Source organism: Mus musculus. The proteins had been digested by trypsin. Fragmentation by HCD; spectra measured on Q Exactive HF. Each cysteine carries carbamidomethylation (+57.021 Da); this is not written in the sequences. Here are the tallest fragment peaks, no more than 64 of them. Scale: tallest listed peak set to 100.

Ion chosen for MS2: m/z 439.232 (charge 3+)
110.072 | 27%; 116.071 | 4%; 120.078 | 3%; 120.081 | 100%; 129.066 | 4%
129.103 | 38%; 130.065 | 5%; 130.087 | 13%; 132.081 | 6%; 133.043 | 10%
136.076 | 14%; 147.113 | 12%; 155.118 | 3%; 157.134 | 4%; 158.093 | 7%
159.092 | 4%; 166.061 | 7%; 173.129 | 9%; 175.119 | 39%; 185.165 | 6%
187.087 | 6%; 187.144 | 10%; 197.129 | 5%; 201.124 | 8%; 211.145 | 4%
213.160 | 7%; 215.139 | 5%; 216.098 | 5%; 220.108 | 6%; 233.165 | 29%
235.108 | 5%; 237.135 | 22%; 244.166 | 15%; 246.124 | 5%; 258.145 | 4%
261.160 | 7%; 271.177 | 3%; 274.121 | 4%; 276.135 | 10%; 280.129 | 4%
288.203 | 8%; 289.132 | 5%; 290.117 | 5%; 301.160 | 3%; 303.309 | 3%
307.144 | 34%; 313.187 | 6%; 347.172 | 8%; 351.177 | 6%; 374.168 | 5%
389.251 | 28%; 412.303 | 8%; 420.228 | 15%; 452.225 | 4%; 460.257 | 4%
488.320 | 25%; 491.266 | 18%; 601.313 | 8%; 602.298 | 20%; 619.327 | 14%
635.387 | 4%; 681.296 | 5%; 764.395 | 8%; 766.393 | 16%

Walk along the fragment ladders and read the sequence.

Neutral precursor mass: 1314.674 Da, from m/z 439.232 at charge 3+.

y series, reading in from the C-terminus, initial value water plus a proton (19.018):
y1 175.119: +156.101 = R
y2 288.203: +113.084 = L/I
y3 389.251: +101.048 = T
y4 488.320: +99.069 = V
y5 635.387: +147.067 = F
Remaining mass between the last y ion and MH+: 680.29 = a gap, not read here

From the N-terminus, the b series, with one proton (1.007) as its origin:
b2 237.135: +236.128 = a gap that could be H + V
b3 351.177: +114.042 = N
b4 452.225: +101.048 = T
b6 681.296: +229.071 = a gap that could be D + N

Putting the steps together: [236.128 Da]NT[229.071 Da]FVTLR. This is not a full sequence. L is written for L/I.

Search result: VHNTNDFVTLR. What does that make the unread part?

236.128 Da is VH, whose residues add up to 236.127.
229.071 Da is ND, whose residues add up to 229.070.
Calculated mass 1314.668 Da; observed 1314.674 Da.

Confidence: confident
Ions assigned:
m/z 175.119: y1
m/z 288.203: y2
m/z 389.251: y3
m/z 488.320: y4
m/z 635.387: y5
m/z 237.135: b2
m/z 351.177: b3
m/z 452.225: b4
m/z 681.296: b6
m/z 158.093: y1-NH3
m/z 271.177: y2-NH3
m/z 110.072: Imm-H
m/z 120.081: Imm-F